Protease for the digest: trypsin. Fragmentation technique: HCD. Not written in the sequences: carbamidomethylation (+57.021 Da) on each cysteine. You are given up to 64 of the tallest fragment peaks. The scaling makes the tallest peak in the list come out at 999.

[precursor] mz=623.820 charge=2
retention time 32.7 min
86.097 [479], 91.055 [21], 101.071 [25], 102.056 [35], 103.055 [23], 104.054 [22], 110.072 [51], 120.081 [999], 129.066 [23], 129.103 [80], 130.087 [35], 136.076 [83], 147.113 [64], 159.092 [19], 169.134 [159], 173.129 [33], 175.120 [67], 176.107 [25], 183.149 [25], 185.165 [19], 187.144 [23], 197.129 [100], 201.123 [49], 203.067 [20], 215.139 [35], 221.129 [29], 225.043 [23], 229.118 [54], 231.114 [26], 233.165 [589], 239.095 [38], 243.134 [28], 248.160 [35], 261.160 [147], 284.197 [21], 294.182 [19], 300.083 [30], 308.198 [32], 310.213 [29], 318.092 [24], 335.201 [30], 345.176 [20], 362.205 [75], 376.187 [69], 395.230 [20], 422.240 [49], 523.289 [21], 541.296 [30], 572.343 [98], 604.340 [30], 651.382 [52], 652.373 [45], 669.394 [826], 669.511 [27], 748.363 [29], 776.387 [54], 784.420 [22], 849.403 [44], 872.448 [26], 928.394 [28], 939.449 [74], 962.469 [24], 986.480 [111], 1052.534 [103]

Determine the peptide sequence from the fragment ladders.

A precursor at m/z 623.820 with charge 2+ means a neutral mass of 1245.625 Da.

The y ions, taken from the C-terminus, build up from water plus a proton (19.018):
y1 147.113: +128.095 = K
y2 248.160: +101.047 = T
y3 362.205: +114.045 = N
y5 572.343: +210.138 = possibly L/I + P (order not shown)
y6 669.394: +97.051 = P
y7 784.420: +115.026 = D
y9 986.480: +202.060 = possibly A + M, or D + S (order not shown)
Delta (MH+ - last y): 260.15 = possibly F + L/I (order not shown)

b ions: N-terminus first, starting mass one proton (1.007):
b2 261.160: +260.153 = possibly F + L/I (order not shown)
b3 376.187: +115.027 = D

The complement of y 784.420 lies 87.03 from b 376.187: S

Combined: <260.153>DSDP<210.138>NTK. These steps give only the mass of each gap.

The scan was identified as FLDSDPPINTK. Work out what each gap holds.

FL weighs 260.152, for the gap of 260.153.
PI weighs 210.137, for the gap of 210.138.
Peptide mass: 1245.624 Da (calculated).

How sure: 0.99
Assigned peaks: 147.113 (y1), 248.160 (y2), 362.205 (y3), 572.343 (y5), 669.394 (y6), 335.201 (y6^2), 784.420 (y7), 986.480 (y9), 261.160 (b2), 376.187 (b3), 129.103 (y1-18), 130.087 (y1-17), 345.176 (y3-17), 651.382 (y6-18), 652.373 (y6-17), 233.165 (a2), 201.123 (int LD-28), 203.067 (int DS), 229.118 (int LD), 300.083 (int DSD-18), 308.198 (int PPI), 318.092 (int DSD), 422.240 (int PPIN), 523.289 (int PPINT), 86.097 (imm L/I), 120.081 (imm F)